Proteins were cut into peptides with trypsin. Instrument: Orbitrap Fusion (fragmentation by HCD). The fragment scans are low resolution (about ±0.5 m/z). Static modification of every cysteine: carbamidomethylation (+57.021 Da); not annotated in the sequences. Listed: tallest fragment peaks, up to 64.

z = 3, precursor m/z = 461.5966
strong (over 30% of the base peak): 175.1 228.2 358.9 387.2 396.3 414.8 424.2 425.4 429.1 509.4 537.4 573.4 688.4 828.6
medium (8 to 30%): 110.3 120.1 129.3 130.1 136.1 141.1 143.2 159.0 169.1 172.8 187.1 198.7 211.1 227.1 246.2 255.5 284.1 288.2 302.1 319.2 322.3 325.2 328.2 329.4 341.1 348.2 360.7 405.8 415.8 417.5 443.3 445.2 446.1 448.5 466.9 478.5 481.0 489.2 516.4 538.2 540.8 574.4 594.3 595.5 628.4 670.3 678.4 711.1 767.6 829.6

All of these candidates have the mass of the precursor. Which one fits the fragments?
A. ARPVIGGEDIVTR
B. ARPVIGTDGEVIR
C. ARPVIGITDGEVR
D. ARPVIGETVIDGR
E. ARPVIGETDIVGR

It's B: ARPVIGTDGEVIR.

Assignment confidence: 99%
Assigned peaks: [(175.1, "y1"), (211.1, "b2-NH3"), (228.2, "b2"), (288.2, "y2"), (325.2, "b3"), (348.2, "b7++"), (387.2, "y3"), (405.8, "b8++"), (424.2, "b4"), (425.4, "b4 13C"), (516.4, "y4"), (537.4, "b5"), (538.2, "b5 13C"), (573.4, "y5"), (574.4, "y5 13C"), (594.3, "b6"), (688.4, "y6")]